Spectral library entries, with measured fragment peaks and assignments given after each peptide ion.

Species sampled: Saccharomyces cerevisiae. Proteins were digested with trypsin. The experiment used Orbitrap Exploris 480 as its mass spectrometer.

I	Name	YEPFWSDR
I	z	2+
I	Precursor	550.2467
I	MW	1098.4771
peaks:
101.0714 | 25
120.0810 | 92 imm(F)
136.0761 | 81 imm(Y)
149.2982 | 17
160.1329 | 19
175.1190 | 100 y1
194.3102 | 17
202.0880 | 20
217.1342 | 24
265.1196 | 46 a2
267.9143 | 22
302.3525 | 71
344.9260 | 16
486.6013 | 18
563.2595 | 65 y4
710.3251 | 39 y5
807.3776 | 90 y6
END
Confidence in the match: near certain

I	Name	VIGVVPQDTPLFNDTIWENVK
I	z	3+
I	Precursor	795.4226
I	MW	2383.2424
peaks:
115.0874 | 7
120.0812 | 69 imm(F)
129.1023 | 28 y1-H2O
130.0869 | 10 y1-NH3
147.1134 | 15 y1
157.0978 | 12 GV internal
159.0926 | 21 imm(W)
183.1504 | 21 PL-CO internal
185.1650 | 78 a2
198.1247 | 10 PQ-CO internal
211.1452 | 16 PL internal
212.5870 | 21
213.1599 | 51 b2
225.1620 | 7
226.1190 | 43 PQ internal
230.0780 | 10 ND internal
244.0937 | 8 QD internal
256.1656 | 33 GVV internal
270.1811 | 77 b3
302.3492 | 12
313.1155 | 13
316.1307 | 13 WE internal
327.2402 | 8
341.1453 | 52 PQD internal
341.2550 | 53 a4
343.2009 | 11 y3-NH3
355.2335 | 31
360.2245 | 36 y3
369.2501 | 78 b4
414.2007 | 10
423.2990 | 9
424.1817 | 30
430.1740 | 21 WEN internal
440.3261 | 14 a5
442.1944 | 49 PQDT internal
468.3185 | 27 b5
471.2557 | 8 y4-H2O
489.2683 | 33 y4
523.2530 | 10
529.2447 | 11 WENV internal
541.2638 | 9
587.2839 | 12 PLFND internal
624.3402 | 11
634.3166 | 7
652.3281 | 22 PQDTPL internal
675.3454 | 100 y5
688.3431 | 6
771.3935 | 9
781.3931 | 8
788.4281 | 35 y6
789.4420 | 11
799.4062 | 7
889.4779 | 34 y7
909.5159 | 10
913.4525 | 8
1004.5012 | 23 y8
1028.4735 | 7
1112.5210 | 7
1118.5474 | 34 y9
1119.5773 | 15
1248.6090 | 8
1265.6368 | 26
1475.7513 | 15 y12
1476.7744 | 17
END
Confidence in the match: near certain

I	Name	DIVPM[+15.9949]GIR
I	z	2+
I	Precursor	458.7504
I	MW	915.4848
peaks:
110.0720 | 4
120.0809 | 6
129.1028 | 12
130.0871 | 10
136.0762 | 14
145.9271 | 4
147.1126 | 7
175.1192 | 8 y1
201.1234 | 100 a2
201.3067 | 4
212.7404 | 13
229.1182 | 57 b2
263.1604 | 10 y5-CH4SO²⁺
295.1606 | 29 y5²⁺
302.3529 | 8
312.9408 | 5
345.2258 | 7 y3
484.2839 | 4
485.2500 | 7
525.3151 | 77 y5-CH4SO
526.3121 | 7
546.6963 | 4
572.2886 | 4 y5-NH3
589.3101 | 44 y5
624.3802 | 19 y6-CH4SO
629.3055 | 10 b6
688.3872 | 11 y6
917.6287 | 4
END
Confidence in the match: near certain

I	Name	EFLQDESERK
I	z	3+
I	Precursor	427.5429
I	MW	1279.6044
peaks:
101.0713 | 13 imm(Q)
102.0555 | 30 a1
110.0586 | 11
120.0811 | 77 imm(F)
125.2077 | 11
129.1030 | 25 y1-H2O
130.0871 | 14 y1-NH3
131.1180 | 23
139.0508 | 50
175.1199 | 28
186.0933 | 12
203.1279 | 24
212.7586 | 37
225.1271 | 10
231.1132 | 100
242.1498 | 19 LQ internal
244.0941 | 14 QD internal
302.3661 | 24
303.2156 | 27 y2
327.6812 | 20
345.9889 | 13
373.1613 | 13
378.4373 | 11
382.1834 | 25 y6²⁺
417.2481 | 12
437.2095 | 43 y7-H2O²⁺
437.6995 | 94 y7-NH3²⁺
446.2152 | 20 y7²⁺
463.1914 | 12
485.2400 | 15
514.3004 | 27
519.2911 | 40 y4
527.2308 | 11
611.3213 | 14
648.3324 | 29 y5
654.3579 | 40
672.3693 | 46
763.3625 | 53 y6
END
Confidence in the match: near certain